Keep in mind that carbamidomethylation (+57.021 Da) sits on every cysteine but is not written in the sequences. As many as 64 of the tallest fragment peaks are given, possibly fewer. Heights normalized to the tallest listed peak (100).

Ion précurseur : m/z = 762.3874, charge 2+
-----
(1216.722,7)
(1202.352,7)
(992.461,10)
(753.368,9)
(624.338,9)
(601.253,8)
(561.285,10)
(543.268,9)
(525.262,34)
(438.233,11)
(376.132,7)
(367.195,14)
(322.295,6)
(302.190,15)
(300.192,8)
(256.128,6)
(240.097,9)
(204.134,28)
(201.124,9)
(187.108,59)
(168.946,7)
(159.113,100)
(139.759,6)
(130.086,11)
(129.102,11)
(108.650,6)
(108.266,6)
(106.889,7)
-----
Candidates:
* SVLSQQQEVSAYGK | 0.99
PTMs: none
Monoisotopic mass: 1522.7627 Da
Precursor error: -1.6 ppm
Explained intensity: 73%
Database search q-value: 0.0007
Protein: MIR domain-containing protein (PTTT1_LOCUS23279, A0A8J9S5C5)
Location: 104-117
Taxon: Phaeodactylum tricornutum
Measured neutral mass: 1522.760 Da
Order taken from the database: S1-V2, S4-Q7, G13-K14
Ion assignments:
204.134 → y2
367.195 → y3
438.233 → y4
525.262 → y5
624.338 → y6
753.368 → y7
187.108 → b2
300.192 → b3
129.102 → y1-18
130.086 → y1-17
992.461 → y9-17
159.113 → a2
201.124 → internal-LS

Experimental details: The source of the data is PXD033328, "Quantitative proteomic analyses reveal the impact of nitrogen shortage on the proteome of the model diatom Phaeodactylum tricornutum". The biological source of the sample is Phaeodactylum tricornutum. Sample details: strain: Pt1 CCMP2561; material: cells; time: 7 days. Proteolytic enzyme: trypsin. Acquisition: HCD on Q Exactive HF.